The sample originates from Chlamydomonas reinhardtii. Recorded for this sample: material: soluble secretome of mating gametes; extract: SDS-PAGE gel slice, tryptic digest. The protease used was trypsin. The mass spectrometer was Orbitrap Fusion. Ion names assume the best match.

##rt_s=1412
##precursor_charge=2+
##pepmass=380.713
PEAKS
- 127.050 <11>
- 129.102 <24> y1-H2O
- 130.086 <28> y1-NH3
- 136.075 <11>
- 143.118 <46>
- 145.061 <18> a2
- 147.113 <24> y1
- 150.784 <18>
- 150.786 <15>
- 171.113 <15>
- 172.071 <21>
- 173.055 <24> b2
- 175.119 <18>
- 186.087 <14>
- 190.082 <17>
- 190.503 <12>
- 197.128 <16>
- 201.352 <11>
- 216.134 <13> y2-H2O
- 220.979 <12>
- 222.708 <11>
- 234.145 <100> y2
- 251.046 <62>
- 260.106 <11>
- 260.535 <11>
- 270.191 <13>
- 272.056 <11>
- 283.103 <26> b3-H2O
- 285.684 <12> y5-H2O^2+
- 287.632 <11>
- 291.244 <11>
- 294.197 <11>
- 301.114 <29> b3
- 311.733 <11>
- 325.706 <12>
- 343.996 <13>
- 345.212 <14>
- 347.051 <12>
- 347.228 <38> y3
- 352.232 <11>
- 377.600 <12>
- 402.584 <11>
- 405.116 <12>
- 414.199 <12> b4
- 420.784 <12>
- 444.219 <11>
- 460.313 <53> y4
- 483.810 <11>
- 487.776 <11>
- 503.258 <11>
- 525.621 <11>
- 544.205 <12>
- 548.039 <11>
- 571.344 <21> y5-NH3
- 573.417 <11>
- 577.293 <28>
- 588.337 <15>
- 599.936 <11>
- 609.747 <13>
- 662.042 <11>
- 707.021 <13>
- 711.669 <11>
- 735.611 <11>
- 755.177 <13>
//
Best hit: DGQIISK
Confidence: 99%
Next best: none
Elemental formula: C32H57N9O12
Bonds covered: 5 of 6
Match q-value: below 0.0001
Precursor neutral mass: 759.411 Da
Residues the ladder does not order: D1-G2